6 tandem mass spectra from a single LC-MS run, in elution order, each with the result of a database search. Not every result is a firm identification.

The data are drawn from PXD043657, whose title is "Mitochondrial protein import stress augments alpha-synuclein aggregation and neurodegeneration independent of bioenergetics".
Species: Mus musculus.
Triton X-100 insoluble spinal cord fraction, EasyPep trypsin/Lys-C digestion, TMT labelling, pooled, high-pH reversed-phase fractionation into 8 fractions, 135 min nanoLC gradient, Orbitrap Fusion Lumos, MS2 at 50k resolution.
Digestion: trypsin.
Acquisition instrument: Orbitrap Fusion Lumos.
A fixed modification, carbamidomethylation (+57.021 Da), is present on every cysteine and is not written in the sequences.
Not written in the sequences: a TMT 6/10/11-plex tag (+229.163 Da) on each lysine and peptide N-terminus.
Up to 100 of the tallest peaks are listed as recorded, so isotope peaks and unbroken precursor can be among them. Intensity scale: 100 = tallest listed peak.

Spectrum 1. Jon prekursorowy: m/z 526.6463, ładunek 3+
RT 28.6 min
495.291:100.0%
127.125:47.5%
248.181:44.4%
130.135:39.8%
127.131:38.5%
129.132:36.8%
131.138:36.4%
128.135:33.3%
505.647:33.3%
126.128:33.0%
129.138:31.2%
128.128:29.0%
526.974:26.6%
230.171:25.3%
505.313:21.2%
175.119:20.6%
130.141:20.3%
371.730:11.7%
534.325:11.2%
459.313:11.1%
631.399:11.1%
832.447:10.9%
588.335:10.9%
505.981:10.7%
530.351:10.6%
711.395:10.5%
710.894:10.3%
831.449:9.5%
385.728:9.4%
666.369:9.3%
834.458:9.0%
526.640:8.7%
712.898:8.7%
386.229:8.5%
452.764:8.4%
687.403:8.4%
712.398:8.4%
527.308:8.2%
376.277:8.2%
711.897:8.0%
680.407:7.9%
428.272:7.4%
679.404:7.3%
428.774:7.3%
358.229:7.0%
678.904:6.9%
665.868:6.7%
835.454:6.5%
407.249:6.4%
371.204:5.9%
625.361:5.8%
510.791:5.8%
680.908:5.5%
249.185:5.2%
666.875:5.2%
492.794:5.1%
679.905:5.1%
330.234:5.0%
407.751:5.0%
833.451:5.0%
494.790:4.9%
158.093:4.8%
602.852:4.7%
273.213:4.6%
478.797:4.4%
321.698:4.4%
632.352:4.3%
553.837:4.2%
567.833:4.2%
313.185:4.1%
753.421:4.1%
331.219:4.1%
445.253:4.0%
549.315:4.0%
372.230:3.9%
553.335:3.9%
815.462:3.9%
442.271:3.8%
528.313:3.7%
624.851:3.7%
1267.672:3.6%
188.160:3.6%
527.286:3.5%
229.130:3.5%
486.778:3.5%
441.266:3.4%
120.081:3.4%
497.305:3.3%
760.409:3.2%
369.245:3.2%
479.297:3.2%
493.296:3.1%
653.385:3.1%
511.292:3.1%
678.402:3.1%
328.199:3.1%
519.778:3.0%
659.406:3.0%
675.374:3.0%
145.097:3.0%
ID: RQQQLTAM[Oxidation]K
Match confidence: fairly confident, 90%
Lower-ranked matches: none
Precursor error: +2.9 ppm
Matched peaks: 376.277: y1 | 321.698: b3 2+ | 385.728: b4 2+ | 442.271: b5 2+ | 492.794: b6 2+ | 459.313: y2-CH4SO | 530.351: y3-CH4SO | 631.399: y4-CH4SO | 497.305: b2-NH3 | 625.361: b3-NH3 | 313.185: b3-NH3 2+ | 753.421: b4-NH3 | 505.313: prec-CH4SO 3+ | 230.171: whole tag | 126.128: reporter ion | 127.125: reporter ion | 127.131: reporter ion | 128.128: reporter ion | 128.135: reporter ion | 129.132: reporter ion | 129.138: reporter ion | 130.135: reporter ion | 130.141: reporter ion | 131.138: reporter ion | 386.229: b4 2+ iso1 | 493.296: b6 2+ iso1 | 505.647: prec-CH4SO 3+ iso1 | 505.981: prec-CH4SO 3+ iso2

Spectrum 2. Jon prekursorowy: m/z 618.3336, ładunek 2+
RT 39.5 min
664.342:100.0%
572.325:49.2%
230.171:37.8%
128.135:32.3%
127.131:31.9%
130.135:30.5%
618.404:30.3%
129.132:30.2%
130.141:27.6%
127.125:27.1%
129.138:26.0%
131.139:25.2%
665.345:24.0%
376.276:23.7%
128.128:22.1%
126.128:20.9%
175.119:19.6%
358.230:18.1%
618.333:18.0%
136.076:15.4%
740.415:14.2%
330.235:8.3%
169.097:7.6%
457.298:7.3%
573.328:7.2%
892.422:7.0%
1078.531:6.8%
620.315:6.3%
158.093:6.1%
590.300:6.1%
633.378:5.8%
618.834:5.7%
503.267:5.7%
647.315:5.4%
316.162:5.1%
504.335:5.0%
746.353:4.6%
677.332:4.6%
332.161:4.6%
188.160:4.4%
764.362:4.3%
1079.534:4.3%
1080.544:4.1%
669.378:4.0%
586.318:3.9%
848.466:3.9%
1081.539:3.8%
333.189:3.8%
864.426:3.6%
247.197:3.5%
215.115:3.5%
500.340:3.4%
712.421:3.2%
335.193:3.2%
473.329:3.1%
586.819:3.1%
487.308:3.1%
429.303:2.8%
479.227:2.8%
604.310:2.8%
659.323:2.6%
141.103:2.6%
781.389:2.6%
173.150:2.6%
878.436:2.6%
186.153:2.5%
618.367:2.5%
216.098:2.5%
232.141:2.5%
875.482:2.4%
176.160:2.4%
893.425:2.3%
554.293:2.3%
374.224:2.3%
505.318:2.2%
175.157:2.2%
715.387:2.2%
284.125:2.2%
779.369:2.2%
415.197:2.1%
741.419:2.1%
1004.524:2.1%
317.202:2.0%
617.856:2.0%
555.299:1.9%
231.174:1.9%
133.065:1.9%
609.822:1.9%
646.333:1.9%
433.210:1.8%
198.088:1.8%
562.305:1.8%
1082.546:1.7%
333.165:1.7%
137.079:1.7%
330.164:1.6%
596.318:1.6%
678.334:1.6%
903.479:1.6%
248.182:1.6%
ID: QVDPAYTGR
Match confidence: confident, 99%
Lower-ranked matches: none
Precursor error: +1.4 ppm; From protein: Epidermal growth factor receptor substrate 15-like 1 (Eps15l1, Q60902)
Matched peaks: 175.119: y1 | 232.141: y2 | 333.189: y3 | 664.342: y6 | 779.369: y7 | 878.436: y8 | 358.230: b1 | 457.298: b2 | 572.325: b3 | 669.378: b4 | 740.415: b5 | 903.479: b6 | 1004.524: b7 | 158.093: y1-NH3 | 215.115: y2-NH3 | 316.162: y3-NH3 | 479.227: y4-NH3 | 646.333: y6-H2O | 647.315: y6-NH3 | 330.235: a1 | 429.303: a2 | 712.421: a5 | 875.482: a6 | 609.822: prec-NH3 2+ | 618.333: prec 2+ | 141.103: int. PA-CO | 169.097: int. PA | 284.125: int. DPA | 332.161: int. PAY | 433.210: int. PAYT | 136.076: imm(Y) | 230.171: whole tag | 126.128: reporter ion | 127.125: reporter ion | 127.131: reporter ion | 128.128: reporter ion | 128.135: reporter ion | 129.132: reporter ion | 129.138: reporter ion | 130.135: reporter ion | 130.141: reporter ion | 131.139: reporter ion | 137.079: imm(Y) iso1 | 231.174: whole tag iso1 | 333.165: int. PAY iso1 | 573.328: b3 iso1 | 618.834: prec 2+ iso1 | 665.345: y6 iso1 | 741.419: b5 iso1

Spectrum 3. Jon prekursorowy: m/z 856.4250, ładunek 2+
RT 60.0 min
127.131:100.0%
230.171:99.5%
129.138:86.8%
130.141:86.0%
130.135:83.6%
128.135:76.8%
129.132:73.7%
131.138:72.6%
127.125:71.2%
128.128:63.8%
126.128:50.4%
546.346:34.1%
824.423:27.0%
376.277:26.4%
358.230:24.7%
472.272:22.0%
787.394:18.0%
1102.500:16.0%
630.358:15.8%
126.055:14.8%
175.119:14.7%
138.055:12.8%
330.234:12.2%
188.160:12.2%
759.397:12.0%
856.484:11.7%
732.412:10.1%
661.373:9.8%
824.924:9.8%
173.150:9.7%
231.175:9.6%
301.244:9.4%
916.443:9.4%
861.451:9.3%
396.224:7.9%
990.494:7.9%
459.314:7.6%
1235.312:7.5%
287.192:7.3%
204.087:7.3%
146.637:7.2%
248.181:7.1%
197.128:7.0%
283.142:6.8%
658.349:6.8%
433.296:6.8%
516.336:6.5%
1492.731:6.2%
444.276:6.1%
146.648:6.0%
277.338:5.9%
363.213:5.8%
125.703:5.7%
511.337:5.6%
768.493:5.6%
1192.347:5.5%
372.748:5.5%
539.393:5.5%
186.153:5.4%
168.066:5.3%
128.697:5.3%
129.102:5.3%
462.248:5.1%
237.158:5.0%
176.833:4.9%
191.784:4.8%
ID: QNWEEADSM[Oxidation]K
Match confidence: confident, 99%
Lower-ranked matches: none
Precursor error: +3.8 ppm; From protein: TNF receptor-associated factor 3 (Traf3, Q60803)
Matched peaks: 376.277: y1 | 358.230: b1 | 472.272: b2 | 658.349: b3 | 787.394: b4 | 916.443: b5 | 1102.500: b7 | 459.314: y2-CH4SO | 546.346: y3-CH4SO | 661.373: y4-CH4SO | 732.412: y5-CH4SO | 861.451: y6-CH4SO | 990.494: y7-CH4SO | 330.234: a1 | 444.276: a2 | 630.358: a3 | 759.397: a4 | 824.423: prec-CH4SO 2+ | 230.171: whole tag | 126.128: reporter ion | 127.125: reporter ion | 127.131: reporter ion | 128.128: reporter ion | 128.135: reporter ion | 129.132: reporter ion | 129.138: reporter ion | 130.135: reporter ion | 130.141: reporter ion | 131.138: reporter ion | 231.175: whole tag iso1 | 824.924: prec-CH4SO 2+ iso1

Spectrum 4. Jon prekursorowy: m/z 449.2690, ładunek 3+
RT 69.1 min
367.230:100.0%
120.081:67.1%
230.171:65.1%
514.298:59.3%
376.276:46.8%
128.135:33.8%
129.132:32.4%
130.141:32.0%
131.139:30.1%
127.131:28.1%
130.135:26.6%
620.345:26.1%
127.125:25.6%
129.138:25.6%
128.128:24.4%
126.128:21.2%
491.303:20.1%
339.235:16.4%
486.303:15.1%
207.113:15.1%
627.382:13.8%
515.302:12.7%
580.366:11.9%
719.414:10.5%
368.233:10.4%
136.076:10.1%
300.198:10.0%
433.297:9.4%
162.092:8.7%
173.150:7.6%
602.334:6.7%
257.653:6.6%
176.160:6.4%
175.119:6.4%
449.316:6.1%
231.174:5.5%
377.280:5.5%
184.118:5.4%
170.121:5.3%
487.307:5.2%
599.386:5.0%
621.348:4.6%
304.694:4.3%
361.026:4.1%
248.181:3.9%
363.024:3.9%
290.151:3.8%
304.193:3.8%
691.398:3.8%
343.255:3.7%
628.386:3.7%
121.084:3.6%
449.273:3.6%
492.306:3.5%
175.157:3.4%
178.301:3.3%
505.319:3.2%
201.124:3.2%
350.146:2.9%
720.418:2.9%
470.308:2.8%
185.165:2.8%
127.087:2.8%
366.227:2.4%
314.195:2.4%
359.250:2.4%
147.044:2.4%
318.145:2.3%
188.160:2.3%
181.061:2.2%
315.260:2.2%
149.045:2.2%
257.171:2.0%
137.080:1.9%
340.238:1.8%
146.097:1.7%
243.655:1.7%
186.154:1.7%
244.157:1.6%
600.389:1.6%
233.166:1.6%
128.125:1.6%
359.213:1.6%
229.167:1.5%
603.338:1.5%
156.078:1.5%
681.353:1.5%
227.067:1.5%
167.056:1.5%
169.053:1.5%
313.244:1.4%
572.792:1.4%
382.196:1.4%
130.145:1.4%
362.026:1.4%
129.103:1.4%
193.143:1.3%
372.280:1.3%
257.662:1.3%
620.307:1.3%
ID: HFLVEDK
Match confidence: confident, 99%
Lower-ranked matches: none
Precursor error: +3.3 ppm; From protein: SEC24 homolog C, COPII coat complex component (Sec24c, G3X972)
Matched peaks: 376.276: y1 | 491.303: y2 | 620.345: y3 | 719.414: y4 | 367.230: b1 | 184.118: b1 2+ | 514.298: b2 | 257.653: b2 2+ | 627.382: b3 | 314.195: b3 2+ | 359.250: y1-NH3 | 602.334: y3-H2O | 339.235: a1 | 486.303: a2 | 599.386: a3 | 120.081: imm(F) | 230.171: whole tag | 126.128: reporter ion | 127.125: reporter ion | 127.131: reporter ion | 128.125: reporter ion | 128.128: reporter ion | 128.135: reporter ion | 129.132: reporter ion | 129.138: reporter ion | 130.135: reporter ion | 130.141: reporter ion | 130.145: reporter ion | 131.139: reporter ion | 121.084: imm(F) iso1 | 231.174: whole tag iso1 | 340.238: a1 iso1 | 368.233: b1 iso1 | 377.280: y1 iso1 | 487.307: a2 iso1 | 492.306: y2 iso1 | 515.302: b2 iso1 | 600.389: a3 iso1 | 603.338: y3-H2O iso1 | 621.348: y3 iso1 | 628.386: b3 iso1 | 720.418: y4 iso1

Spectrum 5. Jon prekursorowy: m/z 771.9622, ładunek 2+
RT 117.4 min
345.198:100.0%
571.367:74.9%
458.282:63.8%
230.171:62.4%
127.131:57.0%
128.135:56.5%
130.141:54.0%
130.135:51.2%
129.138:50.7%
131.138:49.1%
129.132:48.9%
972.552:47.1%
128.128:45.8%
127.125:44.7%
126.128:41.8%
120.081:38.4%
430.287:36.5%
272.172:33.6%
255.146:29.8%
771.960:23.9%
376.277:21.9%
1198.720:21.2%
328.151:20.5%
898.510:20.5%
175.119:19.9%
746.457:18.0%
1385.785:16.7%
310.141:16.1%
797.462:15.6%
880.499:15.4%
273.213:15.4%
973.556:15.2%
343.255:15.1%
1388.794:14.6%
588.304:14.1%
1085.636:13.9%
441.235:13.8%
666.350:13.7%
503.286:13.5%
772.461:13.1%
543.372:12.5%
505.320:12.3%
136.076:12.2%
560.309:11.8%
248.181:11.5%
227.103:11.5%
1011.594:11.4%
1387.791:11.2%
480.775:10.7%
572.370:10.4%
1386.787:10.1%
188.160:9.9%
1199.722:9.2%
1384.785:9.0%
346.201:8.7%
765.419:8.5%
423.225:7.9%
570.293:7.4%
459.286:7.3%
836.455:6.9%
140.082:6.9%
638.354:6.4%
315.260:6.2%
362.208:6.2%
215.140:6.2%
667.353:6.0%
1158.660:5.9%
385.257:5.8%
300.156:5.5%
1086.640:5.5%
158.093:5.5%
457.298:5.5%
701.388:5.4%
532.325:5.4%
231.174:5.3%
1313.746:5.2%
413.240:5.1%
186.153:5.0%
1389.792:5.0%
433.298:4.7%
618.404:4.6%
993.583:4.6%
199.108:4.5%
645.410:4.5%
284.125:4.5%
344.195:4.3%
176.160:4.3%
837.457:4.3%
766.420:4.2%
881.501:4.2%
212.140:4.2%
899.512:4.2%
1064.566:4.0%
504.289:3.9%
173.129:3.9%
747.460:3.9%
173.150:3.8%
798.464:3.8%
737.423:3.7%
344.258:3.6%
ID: DIIPETLFIPR
Match confidence: confident, 99%
Lower-ranked matches: none
Precursor error: +5.1 ppm; From protein: Cadherin-10 (Cdh10, P70408)
Matched peaks: 175.119: y1 | 272.172: y2 | 385.257: y3 | 532.325: y4 | 645.410: y5 | 746.457: y6 | 972.552: y8 | 1085.636: y9 | 1198.720: y10 | 345.198: b1 | 458.282: b2 | 571.367: b3 | 797.462: b5 | 898.510: b6 | 1011.594: b7 | 1158.660: b8 | 158.093: y1-NH3 | 255.146: y2-NH3 | 880.499: b6-H2O | 993.583: b7-H2O | 430.287: a2 | 543.372: a3 | 771.960: prec 2+ | 199.108: int. PE-CO | 215.140: int. TL | 227.103: int. PE | 310.141: int. PET-H2O | 328.151: int. PET | 344.195: int. TLF-H2O | 362.208: int. TLF | 441.235: int. IPET | 588.304: int. PETLF | 701.388: int. PETLFI | 120.081: imm(F) | 230.171: whole tag | 126.128: reporter ion | 127.125: reporter ion | 127.131: reporter ion | 128.128: reporter ion | 128.135: reporter ion | 129.132: reporter ion | 129.138: reporter ion | 130.135: reporter ion | 130.141: reporter ion | 131.138: reporter ion | 231.174: whole tag iso1 | 346.201: b1 iso1 | 459.286: b2 iso1 | 572.370: b3 iso1 | 747.460: y6 iso1 | 772.461: prec 2+ iso1 | 798.464: b5 iso1 | 881.501: b6-H2O iso1 | 899.512: b6 iso1 | 973.556: y8 iso1 | 1086.640: y9 iso1 | 1199.722: y10 iso1

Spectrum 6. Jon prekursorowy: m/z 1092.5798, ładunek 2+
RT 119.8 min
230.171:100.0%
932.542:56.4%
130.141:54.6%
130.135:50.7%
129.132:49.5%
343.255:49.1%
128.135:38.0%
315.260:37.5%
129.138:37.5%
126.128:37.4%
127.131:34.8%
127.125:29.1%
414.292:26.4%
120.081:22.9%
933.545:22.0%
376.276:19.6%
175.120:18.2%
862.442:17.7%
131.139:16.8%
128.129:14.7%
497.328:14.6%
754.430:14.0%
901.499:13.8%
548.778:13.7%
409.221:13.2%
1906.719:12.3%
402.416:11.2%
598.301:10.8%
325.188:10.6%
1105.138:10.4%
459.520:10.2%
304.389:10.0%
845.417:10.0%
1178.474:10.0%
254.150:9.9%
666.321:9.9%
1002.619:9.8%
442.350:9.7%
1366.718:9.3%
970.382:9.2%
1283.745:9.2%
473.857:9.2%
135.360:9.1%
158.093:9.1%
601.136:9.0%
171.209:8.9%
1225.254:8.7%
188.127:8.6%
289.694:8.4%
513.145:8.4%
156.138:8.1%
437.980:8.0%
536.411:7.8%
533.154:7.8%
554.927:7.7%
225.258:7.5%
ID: LAM[Oxidation]QEFMILPVGAESFR
Match confidence: leaning, 75%
Lower-ranked matches: LAMQEFM[Oxidation]ILPVGAESFR [doubtful, 15%]
From protein: Gamma-enolase (Eno2, P17183)
Matched peaks, assuming the first: 175.120: y1 | 409.221: y3 | 666.321: y6 | 862.442: y8 | 1366.718: y12 | 343.255: b1 | 414.292: b2 | 158.093: y1-NH3 | 845.417: y8-NH3 | 497.328: b3-CH4SO | 754.430: b5-CH4SO | 901.499: b6-CH4SO | 315.260: a1 | 254.150: int. PVG | 325.188: int. PVGA | 120.081: imm(F) | 230.171: whole tag | 126.128: reporter ion | 127.125: reporter ion | 127.131: reporter ion | 128.129: reporter ion | 128.135: reporter ion | 129.132: reporter ion | 129.138: reporter ion | 130.135: reporter ion | 130.141: reporter ion | 131.139: reporter ion